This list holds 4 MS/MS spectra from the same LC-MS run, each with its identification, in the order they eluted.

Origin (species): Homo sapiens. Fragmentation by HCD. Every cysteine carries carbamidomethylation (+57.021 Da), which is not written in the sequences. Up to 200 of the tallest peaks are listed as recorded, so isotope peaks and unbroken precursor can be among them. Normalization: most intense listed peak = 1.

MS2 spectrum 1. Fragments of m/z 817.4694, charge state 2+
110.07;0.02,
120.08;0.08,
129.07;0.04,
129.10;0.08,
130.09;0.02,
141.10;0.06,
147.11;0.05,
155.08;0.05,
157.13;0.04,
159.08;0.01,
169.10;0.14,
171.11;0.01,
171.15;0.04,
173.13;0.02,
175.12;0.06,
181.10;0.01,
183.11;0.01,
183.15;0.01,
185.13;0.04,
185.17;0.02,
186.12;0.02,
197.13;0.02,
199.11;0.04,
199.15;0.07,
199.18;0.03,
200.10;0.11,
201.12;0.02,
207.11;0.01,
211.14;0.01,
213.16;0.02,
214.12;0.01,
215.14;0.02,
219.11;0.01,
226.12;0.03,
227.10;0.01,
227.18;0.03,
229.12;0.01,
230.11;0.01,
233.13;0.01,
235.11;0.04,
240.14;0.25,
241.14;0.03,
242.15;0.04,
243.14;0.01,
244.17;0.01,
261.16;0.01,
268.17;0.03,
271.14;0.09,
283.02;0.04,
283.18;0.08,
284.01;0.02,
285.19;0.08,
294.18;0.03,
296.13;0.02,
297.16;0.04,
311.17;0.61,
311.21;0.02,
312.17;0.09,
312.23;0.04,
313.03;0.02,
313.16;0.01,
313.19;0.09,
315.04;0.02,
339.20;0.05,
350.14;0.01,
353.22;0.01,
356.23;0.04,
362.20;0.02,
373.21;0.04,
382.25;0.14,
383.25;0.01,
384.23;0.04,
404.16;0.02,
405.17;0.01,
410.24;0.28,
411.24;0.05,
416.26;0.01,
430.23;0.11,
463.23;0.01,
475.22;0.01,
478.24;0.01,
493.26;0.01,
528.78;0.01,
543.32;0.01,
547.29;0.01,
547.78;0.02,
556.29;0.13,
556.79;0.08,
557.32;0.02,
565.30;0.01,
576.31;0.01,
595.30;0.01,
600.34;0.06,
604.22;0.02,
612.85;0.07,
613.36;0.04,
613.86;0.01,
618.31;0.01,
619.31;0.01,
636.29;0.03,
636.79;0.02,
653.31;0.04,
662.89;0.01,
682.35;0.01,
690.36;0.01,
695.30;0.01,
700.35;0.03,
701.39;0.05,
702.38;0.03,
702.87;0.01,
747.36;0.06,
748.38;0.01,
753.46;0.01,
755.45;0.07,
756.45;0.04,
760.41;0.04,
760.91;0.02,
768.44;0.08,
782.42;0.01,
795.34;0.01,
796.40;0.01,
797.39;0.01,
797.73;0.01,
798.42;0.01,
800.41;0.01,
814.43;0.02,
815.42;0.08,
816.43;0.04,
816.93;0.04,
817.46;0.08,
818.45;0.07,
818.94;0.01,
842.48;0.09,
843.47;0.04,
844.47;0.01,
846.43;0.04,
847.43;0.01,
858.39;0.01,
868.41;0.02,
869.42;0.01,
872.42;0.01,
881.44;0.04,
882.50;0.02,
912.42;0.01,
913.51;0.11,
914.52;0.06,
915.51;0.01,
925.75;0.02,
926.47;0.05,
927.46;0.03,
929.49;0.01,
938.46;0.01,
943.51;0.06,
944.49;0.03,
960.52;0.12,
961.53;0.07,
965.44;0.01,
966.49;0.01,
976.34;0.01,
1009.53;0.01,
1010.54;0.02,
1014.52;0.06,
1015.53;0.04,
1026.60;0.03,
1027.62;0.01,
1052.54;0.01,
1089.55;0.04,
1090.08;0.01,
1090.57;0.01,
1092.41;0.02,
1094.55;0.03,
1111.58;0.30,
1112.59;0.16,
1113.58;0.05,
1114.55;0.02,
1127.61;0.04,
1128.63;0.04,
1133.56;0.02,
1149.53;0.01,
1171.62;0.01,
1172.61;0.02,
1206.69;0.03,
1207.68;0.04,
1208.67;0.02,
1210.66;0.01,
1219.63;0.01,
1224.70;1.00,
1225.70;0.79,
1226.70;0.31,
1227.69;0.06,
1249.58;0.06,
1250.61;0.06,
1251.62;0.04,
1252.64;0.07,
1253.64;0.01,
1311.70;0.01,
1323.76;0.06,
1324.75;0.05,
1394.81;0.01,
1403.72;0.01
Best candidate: PAAAVPTLASPLEQLR - 0.99
Peak assignments: 141.10 a(2), 157.13 internal LA-CO, 159.08 internal AS, 169.10 b(2), 171.11 internal AV, 175.12 y(1), 181.10 internal PT-H2O, 183.15 internal PL-CO, 185.13 internal LA, 197.13 internal VP, 199.11 internal PT, 211.14 internal PL, 214.12 internal AAA, 215.14 internal TL, 240.14 b(3), 241.14 b(3)+i, 242.15 internal QL, 243.14 internal LE, 268.17 internal AVP, 283.18 a(4), 311.17 b(4), 312.17 b(4)+i, 313.19 internal AAAV, 339.20 internal AAVP, 373.21 internal TLAS, 382.25 a(5), 383.25 a(5)+i, 410.24 b(5), 411.24 b(5)+i, 416.26 y(3), 612.85 y(11)^2, 613.36 y(11)^2+i, 613.86 y(11)^2+2i, 755.45 y(6), 756.45 y(6)+i, 842.48 y(7), 913.51 y(8), 914.52 y(8)+i, 1026.60 y(9), 1206.69 y(11)-H2O, 1207.68 y(11)-NH3, 1224.70 y(11), 1225.70 y(11)+i, 1226.70 y(11)+2i, 1323.76 y(12), 1324.75 y(12)+i, 1394.81 y(13)

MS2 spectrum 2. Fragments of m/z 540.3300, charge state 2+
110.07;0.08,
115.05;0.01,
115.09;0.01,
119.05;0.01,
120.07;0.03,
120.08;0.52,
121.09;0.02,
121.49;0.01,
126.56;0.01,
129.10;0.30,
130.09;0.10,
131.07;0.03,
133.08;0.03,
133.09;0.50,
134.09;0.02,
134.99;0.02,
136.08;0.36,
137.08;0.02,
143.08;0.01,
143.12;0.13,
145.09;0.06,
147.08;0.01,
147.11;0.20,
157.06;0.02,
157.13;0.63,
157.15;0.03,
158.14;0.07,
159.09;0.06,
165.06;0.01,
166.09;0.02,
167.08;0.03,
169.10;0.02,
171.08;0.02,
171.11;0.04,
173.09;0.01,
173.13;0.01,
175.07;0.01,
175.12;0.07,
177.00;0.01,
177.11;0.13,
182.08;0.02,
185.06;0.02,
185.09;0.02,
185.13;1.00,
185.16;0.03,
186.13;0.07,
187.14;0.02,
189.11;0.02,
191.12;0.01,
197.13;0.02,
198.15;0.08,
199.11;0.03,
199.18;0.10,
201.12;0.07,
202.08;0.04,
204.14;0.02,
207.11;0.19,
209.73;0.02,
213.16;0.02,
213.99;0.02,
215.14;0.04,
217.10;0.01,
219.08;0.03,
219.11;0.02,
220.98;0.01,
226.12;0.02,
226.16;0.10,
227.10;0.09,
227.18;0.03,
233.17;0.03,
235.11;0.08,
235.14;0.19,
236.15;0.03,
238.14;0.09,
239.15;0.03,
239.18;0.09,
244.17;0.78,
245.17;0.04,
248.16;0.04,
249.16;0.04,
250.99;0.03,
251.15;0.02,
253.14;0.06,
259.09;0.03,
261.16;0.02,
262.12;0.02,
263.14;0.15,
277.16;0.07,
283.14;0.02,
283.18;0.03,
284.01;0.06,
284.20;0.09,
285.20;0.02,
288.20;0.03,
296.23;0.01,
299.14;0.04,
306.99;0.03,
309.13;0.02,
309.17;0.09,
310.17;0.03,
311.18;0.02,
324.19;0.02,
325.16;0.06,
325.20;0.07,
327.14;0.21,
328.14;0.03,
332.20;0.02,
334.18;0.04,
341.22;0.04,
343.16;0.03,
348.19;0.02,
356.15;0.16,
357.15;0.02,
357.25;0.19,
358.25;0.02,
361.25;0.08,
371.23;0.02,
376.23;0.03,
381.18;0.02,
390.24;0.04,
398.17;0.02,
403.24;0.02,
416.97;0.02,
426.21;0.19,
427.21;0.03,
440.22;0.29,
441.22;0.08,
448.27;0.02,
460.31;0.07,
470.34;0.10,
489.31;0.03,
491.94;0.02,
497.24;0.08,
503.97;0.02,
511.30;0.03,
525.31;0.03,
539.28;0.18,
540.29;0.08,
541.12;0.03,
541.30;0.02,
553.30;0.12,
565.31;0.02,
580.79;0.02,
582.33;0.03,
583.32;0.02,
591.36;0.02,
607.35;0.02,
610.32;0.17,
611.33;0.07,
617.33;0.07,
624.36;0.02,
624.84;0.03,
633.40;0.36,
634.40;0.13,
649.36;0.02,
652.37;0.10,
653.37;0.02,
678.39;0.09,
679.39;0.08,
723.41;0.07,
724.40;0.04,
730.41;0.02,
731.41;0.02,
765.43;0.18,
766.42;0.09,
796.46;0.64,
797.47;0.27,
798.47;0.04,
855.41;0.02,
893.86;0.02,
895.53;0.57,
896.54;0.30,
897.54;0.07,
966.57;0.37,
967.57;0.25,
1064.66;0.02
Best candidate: IAVYYLLPK - 0.99
Peak assignments: 129.10 y(1)-H2O, 130.09 y(1)-NH3, 136.08 immonium Y, 137.08 immonium Y+i, 143.12 internal AV-CO, 147.11 y(1), 157.13 a(2), 158.14 a(2)+i, 171.11 internal AV, 185.13 b(2), 186.13 b(2)+i, 199.18 internal LL-CO, 226.16 y(2)-H2O, 227.18 internal LL, 235.14 internal VY-CO, 236.15 internal VY-CO+i, 244.17 y(2), 245.17 y(2)+i, 249.16 internal YL-CO, 263.14 internal VY, 277.16 internal YL, 284.20 b(3), 285.20 b(3)+i, 299.14 internal YY-CO, 327.14 internal YY, 328.14 internal YY+i, 334.18 internal AVY, 357.25 y(3), 358.25 y(3)+i, 390.24 internal YLL, 426.21 internal VYY, 427.21 internal VYY+i, 440.22 internal YYL, 441.22 internal YYL+i, 448.27 y(7)^2, 470.34 y(4), 497.24 internal AVYY, 553.30 internal YYLL, 582.33 a(5), 610.32 b(5), 611.33 b(5)+i, 633.40 y(5), 634.40 y(5)+i, 723.41 b(6), 796.46 y(6), 797.47 y(6)+i, 798.47 y(6)+2i, 895.53 y(7), 896.54 y(7)+i, 897.54 y(7)+2i, 966.57 y(8), 967.57 y(8)+i

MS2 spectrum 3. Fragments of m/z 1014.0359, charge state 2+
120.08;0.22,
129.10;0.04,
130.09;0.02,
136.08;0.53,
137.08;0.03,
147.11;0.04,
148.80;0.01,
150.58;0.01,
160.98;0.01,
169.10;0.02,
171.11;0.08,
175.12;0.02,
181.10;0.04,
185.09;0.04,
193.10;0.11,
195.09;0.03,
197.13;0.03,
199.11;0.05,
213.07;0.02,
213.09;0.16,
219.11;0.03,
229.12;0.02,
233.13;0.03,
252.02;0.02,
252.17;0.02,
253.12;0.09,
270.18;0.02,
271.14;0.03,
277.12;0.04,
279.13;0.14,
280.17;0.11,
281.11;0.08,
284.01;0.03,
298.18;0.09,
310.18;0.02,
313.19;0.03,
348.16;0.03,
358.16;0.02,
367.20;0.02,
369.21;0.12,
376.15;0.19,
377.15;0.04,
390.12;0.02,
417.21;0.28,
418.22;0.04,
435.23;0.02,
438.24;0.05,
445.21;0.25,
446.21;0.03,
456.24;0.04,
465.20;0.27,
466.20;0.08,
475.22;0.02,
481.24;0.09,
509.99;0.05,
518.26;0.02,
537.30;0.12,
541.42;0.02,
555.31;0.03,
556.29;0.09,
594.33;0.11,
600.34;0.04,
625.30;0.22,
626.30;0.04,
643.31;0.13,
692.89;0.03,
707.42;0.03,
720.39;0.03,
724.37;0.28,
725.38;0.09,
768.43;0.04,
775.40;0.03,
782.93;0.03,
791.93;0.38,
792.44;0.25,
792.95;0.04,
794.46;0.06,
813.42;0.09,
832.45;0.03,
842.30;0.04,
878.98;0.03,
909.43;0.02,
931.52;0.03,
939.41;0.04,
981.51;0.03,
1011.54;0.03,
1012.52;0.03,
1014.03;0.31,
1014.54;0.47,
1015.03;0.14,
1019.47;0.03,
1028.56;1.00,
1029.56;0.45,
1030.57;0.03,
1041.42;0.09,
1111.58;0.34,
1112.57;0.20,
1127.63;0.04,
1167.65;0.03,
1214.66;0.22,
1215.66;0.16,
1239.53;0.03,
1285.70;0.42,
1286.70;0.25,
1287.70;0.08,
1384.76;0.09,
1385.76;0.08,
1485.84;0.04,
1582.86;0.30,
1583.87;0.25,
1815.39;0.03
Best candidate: [Gln->pyro-Glu]-QIGYPTVASVPHSIINGYK - 0.99
Peak assignments: 129.10 y(1)-H2O, 130.09 y(1)-NH3, 136.08 immonium Y, 137.08 immonium Y+i, 147.11 y(1), 171.11 internal IG, 181.10 internal PT-H2O, 197.13 a(2), 199.11 internal PT, 280.17 internal PTV-H2O, 298.18 internal PTV, 310.18 y(2), 367.20 y(3), 369.21 internal PTVA, 417.21 a(4), 418.22 a(4)+i, 445.21 b(4), 446.21 b(4)+i, 481.24 y(4), 555.31 y(10)-H2O^2, 594.33 y(5), 625.30 b(6)-H2O, 626.30 b(6)-H2O+i, 643.31 b(6), 692.89 y(13)^2, 707.42 y(6), 724.37 b(7)-H2O, 725.38 b(7)-H2O+i, 782.93 y(15)-H2O^2, 791.93 y(15)^2, 792.44 y(15)^2+i, 813.42 b(8), 981.51 b(10)-H2O, 1011.54 y(9)-NH3, 1028.56 y(9), 1029.56 y(9)+i, 1030.57 y(9)+2i, 1127.63 y(10), 1214.66 y(11), 1215.66 y(11)+i, 1285.70 y(12), 1286.70 y(12)+i, 1287.70 y(12)+2i, 1384.76 y(13), 1385.76 y(13)+i, 1582.86 y(15), 1583.87 y(15)+i

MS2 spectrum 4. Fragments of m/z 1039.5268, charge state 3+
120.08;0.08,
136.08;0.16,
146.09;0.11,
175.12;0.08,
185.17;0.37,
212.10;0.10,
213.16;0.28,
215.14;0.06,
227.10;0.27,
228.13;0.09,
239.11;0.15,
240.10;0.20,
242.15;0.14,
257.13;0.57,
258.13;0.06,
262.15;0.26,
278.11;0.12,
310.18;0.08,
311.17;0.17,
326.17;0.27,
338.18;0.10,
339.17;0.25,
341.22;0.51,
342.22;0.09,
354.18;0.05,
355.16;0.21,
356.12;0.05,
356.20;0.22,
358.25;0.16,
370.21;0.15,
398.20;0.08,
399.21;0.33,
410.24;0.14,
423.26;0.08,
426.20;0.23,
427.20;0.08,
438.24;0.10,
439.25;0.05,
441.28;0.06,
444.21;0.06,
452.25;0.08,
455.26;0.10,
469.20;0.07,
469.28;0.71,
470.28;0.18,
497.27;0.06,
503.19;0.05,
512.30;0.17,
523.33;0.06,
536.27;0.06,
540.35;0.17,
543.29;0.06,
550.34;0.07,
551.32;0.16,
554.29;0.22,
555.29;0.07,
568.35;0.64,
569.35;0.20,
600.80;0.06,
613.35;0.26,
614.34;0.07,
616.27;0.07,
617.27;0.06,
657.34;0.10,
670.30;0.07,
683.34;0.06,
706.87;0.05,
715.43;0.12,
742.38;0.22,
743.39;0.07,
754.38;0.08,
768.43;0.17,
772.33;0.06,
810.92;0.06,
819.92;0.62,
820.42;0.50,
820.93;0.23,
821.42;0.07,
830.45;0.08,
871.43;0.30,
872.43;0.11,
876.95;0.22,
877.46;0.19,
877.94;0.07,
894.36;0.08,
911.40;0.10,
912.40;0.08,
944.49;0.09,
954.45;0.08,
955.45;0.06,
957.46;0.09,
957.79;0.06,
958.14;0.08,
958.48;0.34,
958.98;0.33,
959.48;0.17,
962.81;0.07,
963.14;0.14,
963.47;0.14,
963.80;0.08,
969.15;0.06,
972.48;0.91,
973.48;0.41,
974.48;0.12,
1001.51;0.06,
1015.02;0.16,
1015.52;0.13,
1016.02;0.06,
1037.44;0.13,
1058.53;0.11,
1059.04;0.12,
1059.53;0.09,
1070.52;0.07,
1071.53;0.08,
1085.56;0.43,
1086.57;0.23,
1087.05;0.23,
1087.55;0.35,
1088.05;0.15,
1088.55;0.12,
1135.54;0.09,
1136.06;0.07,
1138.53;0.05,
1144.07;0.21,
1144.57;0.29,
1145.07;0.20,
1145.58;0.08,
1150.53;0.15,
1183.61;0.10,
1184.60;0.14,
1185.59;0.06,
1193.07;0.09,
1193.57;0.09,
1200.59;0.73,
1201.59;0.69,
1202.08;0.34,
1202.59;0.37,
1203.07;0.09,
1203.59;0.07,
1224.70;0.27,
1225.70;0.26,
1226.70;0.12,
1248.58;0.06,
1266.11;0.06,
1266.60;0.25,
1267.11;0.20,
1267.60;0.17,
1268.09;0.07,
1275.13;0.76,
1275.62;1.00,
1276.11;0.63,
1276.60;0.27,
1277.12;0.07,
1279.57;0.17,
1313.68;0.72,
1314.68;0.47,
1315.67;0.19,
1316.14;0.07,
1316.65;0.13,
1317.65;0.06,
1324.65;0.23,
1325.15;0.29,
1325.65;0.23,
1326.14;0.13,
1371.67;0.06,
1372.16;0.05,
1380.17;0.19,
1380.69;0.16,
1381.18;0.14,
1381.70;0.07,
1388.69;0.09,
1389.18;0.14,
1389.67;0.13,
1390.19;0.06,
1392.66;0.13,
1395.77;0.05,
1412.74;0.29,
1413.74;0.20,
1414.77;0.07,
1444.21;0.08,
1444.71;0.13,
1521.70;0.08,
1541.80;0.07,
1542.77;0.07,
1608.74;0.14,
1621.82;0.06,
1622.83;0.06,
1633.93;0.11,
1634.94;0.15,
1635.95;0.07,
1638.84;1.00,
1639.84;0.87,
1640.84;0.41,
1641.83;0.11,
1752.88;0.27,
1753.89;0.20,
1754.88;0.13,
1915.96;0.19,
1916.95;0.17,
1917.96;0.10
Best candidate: VIQQVFDNGSIYNPEVLDITEETLHSR - 0.99
Peak assignments: 120.08 immonium F, 136.08 immonium Y, 175.12 y(1), 185.17 a(2), 212.10 internal NP, 213.16 b(2), 215.14 internal IT, 227.10 internal PE, 228.13 internal QV, 242.15 internal IQ, 257.13 internal QQ, 258.13 internal QQ+i, 262.15 y(2), 278.11 internal YN, 326.17 internal PEV, 338.18 internal LHS, 341.22 b(3), 342.22 b(3)+i, 356.20 internal QQV, 370.21 internal IQQ, 399.21 y(3), 441.28 a(4), 452.25 b(4)-NH3, 469.28 b(4), 470.28 b(4)+i, 512.30 y(4), 540.35 a(5), 543.29 y(9)^2, 550.34 b(5)-H2O, 551.32 b(5)-NH3, 554.29 internal PEVLD, 555.29 internal PEVLD+i, 568.35 b(5), 569.35 b(5)+i, 600.80 y(10)^2, 613.35 y(5), 614.34 y(5)+i, 657.34 y(11)^2, 706.87 y(12)^2, 742.38 y(6), 743.39 y(6)+i, 810.92 y(14)-H2O^2, 819.92 y(14)^2, 820.42 y(14)^2+i, 820.93 y(14)^2+2i, 821.42 y(14)^2+3i, 830.45 b(7), 871.43 y(7), 872.43 y(7)+i, 876.95 y(15)^2, 944.49 b(8), 958.48 y(16)^2, 958.98 y(16)^2+i, 959.48 y(16)^2+2i, 972.48 y(8), 973.48 y(8)+i, 974.48 y(8)+2i, 1001.51 b(9), 1015.02 y(17)^2, 1015.52 y(17)^2+i, 1016.02 y(17)^2+2i, 1058.53 y(18)^2, 1085.56 y(9), 1086.57 y(9)+i, 1087.05 y(19)^2, 1087.55 y(19)^2+i, 1088.05 y(19)^2+2i, 1088.55 y(19)^2+3i, 1144.07 y(20)^2, 1144.57 y(20)^2+i, 1145.07 y(20)^2+2i, 1145.58 y(20)^2+3i, 1183.61 b(11)-H2O, 1184.60 b(11)-NH3, 1193.07 y(21)-NH3^2, 1193.57 y(21)-NH3^2+i, 1200.59 y(10), 1201.59 y(10)+i, 1202.59 y(10)+2i, 1203.59 y(10)+3i, 1266.11 y(22)-H2O^2, 1266.60 y(22)-NH3^2, 1267.11 y(22)-NH3^2+i, 1267.60 y(22)-NH3^2+2i, 1275.13 y(22)^2, 1275.62 y(22)^2+i, 1276.11 y(22)^2+2i, 1276.60 y(22)^2+3i, 1313.68 y(11), 1314.68 y(11)+i, 1316.14 y(23)-NH3^2, 1316.65 y(23)-NH3^2+i, 1324.65 y(23)^2, 1325.15 y(23)^2+i, 1325.65 y(23)^2+2i, 1326.14 y(23)^2+3i, 1380.17 y(24)-NH3^2, 1388.69 y(24)^2, 1412.74 y(12), 1413.74 y(12)+i, 1444.21 y(25)-NH3^2, 1444.71 y(25)-NH3^2+i, 1541.80 y(13), 1621.82 y(14)-NH3, 1622.83 y(14)-NH3+i, 1638.84 y(14), 1639.84 y(14)+i, 1640.84 y(14)+2i, 1641.83 y(14)+3i, 1752.88 y(15), 1753.89 y(15)+i, 1754.88 y(15)+2i, 1915.96 y(16), 1916.95 y(16)+i, 1917.96 y(16)+2i